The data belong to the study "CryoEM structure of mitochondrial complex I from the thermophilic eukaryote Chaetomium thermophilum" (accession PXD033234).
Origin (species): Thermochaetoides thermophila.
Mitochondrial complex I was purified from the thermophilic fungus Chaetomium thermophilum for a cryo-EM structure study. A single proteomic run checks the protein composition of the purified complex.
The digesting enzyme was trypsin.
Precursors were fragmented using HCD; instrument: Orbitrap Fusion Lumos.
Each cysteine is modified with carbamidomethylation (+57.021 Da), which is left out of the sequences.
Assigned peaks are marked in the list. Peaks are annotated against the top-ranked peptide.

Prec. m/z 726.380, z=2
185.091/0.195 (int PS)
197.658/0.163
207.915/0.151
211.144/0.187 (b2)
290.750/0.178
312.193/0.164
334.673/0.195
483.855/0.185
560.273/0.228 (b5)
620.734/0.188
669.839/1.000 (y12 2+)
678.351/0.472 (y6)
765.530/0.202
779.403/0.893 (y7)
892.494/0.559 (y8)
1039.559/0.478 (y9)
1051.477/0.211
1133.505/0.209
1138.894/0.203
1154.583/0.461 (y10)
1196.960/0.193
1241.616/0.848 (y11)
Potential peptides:
* LPSN(+0.98)FITGFLEGR: 0.99
PTMs: deamidation on N4 | Elemental formula: C67H102N16O20 | Theoretical neutral mass: 1450.7456 Da | Share of listed intensity explained: 70% | Bonds covered: 7 of 12 | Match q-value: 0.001 | Source protein: NADH-ubiquinone oxidoreductase B14 subunit-like protein (CTHT_0023140, G0S4Q3) | Location: 111-123